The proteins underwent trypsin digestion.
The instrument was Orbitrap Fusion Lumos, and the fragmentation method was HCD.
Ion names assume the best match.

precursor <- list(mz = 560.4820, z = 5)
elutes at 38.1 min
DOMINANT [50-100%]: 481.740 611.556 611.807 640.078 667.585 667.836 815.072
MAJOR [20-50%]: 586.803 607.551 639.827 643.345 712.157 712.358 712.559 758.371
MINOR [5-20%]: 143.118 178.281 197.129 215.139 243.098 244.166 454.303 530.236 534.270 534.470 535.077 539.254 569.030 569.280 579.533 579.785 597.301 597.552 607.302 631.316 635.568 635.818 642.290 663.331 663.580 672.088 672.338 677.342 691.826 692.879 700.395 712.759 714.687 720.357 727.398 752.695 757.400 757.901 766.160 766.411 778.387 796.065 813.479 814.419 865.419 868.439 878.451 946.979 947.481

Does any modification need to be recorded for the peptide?
Yes, this peptide has acetylation on the N-terminus.

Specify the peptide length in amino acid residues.
23 residues long.

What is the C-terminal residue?
K, lysine.

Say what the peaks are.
{"y9²⁺": 586.803, "y10²⁺": 643.345, "y11²⁺": 692.879, "y12²⁺": 757.400, "y13²⁺": 814.419, "y14²⁺": 878.451, "y15²⁺": 946.979, "y16³⁺": 677.342, "y17³⁺": 720.357, "y18³⁺": 758.371, "y19³⁺": 796.065, "y20³⁺": 815.072, "b2": 243.098, "y12²⁺ 13C": 757.901, "y15²⁺ 13C": 947.481}

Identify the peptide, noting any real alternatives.
[+42.0106]-AELGLNEHHQNEVINYMRFARSK
Chance of being right: 99%
Lower-ranked matches: none

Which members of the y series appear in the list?
y9, y10, y11, y12, y13, y14, y15, y16, y17, y18, y19 and y20.

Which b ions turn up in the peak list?
b2.

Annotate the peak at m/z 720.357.
Identity of m/z 720.357: y17³⁺ - the last 17 residues (EHHQNEVINYMRFARSK), charge 3+.